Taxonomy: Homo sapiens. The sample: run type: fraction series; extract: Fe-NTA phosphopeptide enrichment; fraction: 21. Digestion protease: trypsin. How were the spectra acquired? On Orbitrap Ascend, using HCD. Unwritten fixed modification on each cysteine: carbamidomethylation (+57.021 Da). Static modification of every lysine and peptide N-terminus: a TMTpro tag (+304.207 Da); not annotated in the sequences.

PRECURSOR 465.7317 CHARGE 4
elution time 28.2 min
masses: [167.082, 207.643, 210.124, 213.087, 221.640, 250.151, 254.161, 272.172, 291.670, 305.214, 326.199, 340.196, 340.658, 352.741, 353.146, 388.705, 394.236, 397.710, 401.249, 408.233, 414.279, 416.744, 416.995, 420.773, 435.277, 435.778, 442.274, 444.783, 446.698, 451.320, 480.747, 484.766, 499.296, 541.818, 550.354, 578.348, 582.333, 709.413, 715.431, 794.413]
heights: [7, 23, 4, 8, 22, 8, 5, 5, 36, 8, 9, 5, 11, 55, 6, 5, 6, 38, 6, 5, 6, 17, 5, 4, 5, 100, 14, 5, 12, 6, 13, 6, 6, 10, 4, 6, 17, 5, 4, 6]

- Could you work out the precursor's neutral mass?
  1858.898 Da, obtained as 4 × (m/z − 1.00728).

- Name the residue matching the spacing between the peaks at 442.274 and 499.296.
  Peak-to-peak difference 57.022; matches glycine (G), residue mass 57.021.

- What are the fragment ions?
  m/z 451.32: y1 +K
m/z 352.74: y3++ +PR
m/z 484.77: y5++ +PS[Phospho]
m/z 442.27: b1 +H
m/z 221.64: b1++
m/z 499.30: b2 +G
m/z 250.15: b2++
m/z 340.66: b3++ +T[Phospho]
m/z 446.70: b5++ +PD
m/z 435.78: y5-H3PO4++
m/z 541.82: y7-H3PO4++
m/z 582.33: b3-H3PO4
m/z 291.67: b3-H3PO4++
m/z 340.20: b4-H3PO4++
m/z 794.41: b5-H3PO4
m/z 397.71: b5-H3PO4++
m/z 414.28: a1
m/z 213.09: internal-PD
m/z 254.16: internal-PR
m/z 305.21: intact tag

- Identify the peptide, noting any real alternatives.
  1) HGT[Phospho]PDPS[Phospho]PRK, probability 0.99

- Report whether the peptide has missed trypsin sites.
  Total missed: 1 (after R9).

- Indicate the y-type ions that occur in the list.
  y1, y3 and y5.